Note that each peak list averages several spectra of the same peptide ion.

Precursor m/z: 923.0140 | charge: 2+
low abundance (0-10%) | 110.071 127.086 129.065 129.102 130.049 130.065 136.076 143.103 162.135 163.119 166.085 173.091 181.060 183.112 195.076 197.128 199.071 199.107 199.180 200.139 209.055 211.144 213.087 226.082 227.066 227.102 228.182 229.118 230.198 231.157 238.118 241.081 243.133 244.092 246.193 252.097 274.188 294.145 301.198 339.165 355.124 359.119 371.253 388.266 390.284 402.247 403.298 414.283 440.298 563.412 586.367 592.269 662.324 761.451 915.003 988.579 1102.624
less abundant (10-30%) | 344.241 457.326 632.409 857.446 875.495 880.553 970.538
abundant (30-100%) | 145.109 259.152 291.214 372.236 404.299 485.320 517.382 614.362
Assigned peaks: y1 +K(itraq4) (291.214) | y2 +L (404.299) | y3 +I (517.382) | y4 +D (632.409) | y5 +E (761.451) | y6 +N (875.495) | y7 +I (988.579) | y8 +N (1102.624) | b1 +(itraq4)-N (259.152) | b2 +I (372.236) | b3 +L (485.320) | b4 +E (614.362) | b6 +EN (857.446) | b7 +I (970.538) | y1-NH3 (274.188) | a1 (231.157) | a2 (344.241) | a3 (457.326) | a4 (586.367) | int EN-H2O (226.082) | int DI (229.118) | int LE (243.133) | int EN (244.092) | int NED (359.119) | cleaved tag (145.109)
First choice: (itraq4)-NILEENINEDILK(itraq4) [99%]
Modifications: an iTRAQ 4-plex tag on the N-terminus and an iTRAQ 4-plex tag on K13; Elemental formula: C75[13C]6H137N19[15N]2O27; Monoisotopic mass: 1844.0135 Da; Share of listed intensity explained: 79%; Bonds covered: 12 of 12

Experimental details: The analysed material came from Plasmodium falciparum. Fragmentation technique: HCD.